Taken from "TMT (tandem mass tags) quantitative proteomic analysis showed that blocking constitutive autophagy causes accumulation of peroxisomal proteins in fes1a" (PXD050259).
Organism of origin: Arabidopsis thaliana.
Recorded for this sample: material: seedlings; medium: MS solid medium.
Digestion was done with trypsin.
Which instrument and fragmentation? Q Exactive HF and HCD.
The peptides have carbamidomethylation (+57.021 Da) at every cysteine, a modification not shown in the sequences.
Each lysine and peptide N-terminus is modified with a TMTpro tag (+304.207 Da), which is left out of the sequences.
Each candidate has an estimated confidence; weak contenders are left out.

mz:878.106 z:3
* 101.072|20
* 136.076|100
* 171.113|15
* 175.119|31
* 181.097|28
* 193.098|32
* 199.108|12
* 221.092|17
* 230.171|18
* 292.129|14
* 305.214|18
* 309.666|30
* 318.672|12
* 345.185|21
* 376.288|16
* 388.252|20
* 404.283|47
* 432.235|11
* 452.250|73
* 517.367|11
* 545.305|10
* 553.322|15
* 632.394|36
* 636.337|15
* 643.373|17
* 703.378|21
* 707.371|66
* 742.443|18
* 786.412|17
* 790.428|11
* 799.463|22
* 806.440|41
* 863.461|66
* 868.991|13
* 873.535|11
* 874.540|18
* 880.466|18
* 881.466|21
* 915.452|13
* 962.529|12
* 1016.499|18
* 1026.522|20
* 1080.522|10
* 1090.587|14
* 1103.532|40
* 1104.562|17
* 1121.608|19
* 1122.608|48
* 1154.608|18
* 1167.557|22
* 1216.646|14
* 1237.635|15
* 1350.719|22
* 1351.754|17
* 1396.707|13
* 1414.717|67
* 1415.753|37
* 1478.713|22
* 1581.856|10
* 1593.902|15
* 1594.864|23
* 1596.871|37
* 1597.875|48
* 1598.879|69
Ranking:
1. M(ox)PSAVGYQPTLSTEM(ox)GTLQER (confidence 0.99)
Modifications: oxidation on M1 and oxidation on M15
Calculated monoisotopic mass: 2631.2845 Da
Explained intensity: 45%
Backbone bonds with an ion: 10 of 20
Source protein: ATP synthase subunit beta, chloroplastic (atpB, P19366)
Observed mass: 2631.296 Da
Ions assigned: immonium Q 101.072 | immonium Y 136.076 | y1 175.119 | whole tag 305.214 | b1 452.250 | y4 545.305 | b3 636.337 | b4-CH4SO 643.373 | y6 703.378 | b4 707.371 | b5-CH4SO 742.443 | y7-CH4SO 786.412 | b6-CH4SO 799.463 | b5 806.440 | b6 863.461 | y8-CH4SO 915.452 | b7-CH4SO 962.529 | y9-CH4SO 1016.499 | b7 1026.522 | b8-CH4SO 1090.587 | y10-CH4SO 1103.532 | y13-CH4SO 1414.717 | y13 1478.713
Probably mixed in: VLDIQPTEIHQR (2+, m/z 877.00): b2 517.367 | y4 553.322 | b3 632.394 | b5 873.535 | y7 880.466 | y9 1121.608